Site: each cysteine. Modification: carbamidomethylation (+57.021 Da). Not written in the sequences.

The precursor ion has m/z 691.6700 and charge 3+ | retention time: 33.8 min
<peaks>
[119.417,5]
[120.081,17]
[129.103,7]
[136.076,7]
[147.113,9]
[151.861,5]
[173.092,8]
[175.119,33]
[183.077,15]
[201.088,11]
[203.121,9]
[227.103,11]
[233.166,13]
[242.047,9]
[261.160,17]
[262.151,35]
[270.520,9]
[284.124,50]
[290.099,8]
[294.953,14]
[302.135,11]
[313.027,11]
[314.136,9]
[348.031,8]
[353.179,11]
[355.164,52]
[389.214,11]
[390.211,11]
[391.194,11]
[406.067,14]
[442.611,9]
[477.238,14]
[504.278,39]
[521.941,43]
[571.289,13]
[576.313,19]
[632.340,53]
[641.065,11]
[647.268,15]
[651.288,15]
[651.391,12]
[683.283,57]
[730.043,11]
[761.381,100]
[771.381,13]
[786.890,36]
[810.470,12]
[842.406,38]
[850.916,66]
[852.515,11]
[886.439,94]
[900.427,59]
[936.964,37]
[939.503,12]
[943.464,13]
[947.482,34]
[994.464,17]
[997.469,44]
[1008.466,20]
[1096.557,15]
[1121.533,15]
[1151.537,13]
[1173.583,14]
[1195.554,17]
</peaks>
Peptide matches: {"[+42.0106]-SATAQNREPESVEQLESR": 0.99}
Monoisotopic mass: 2071.9770 Da
Precursor error: +5.4 ppm
Intensity explained: 61%
Source protein: Sorting nexin-8 (SNX8, Q9Y5X2)
Position in protein: 358-375
Species: Homo sapiens
Measured neutral mass: 2071.988 Da
Stretches of unproven order: S1-A2, N6-R7, S11-V12
Annotation:
761.381: y6
886.439: y15²⁺
850.916: y14²⁺
900.427: b8
632.340: y5
355.164: b4-H2O
284.124: b3-H2O
997.469: b9
504.278: y4
842.406: y14-NH3²⁺
936.964: y16²⁺
786.890: y13²⁺
262.151: y2
947.482: y8
175.119: y1
183.077: b2-H2O
1173.583: y10
771.381: b7
201.088: b2
227.103: int. EP
391.194: y3
302.135: b3
314.136: int. PES
173.092: a2

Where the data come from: The sample was taken from Homo sapiens. Frag. method: HCD.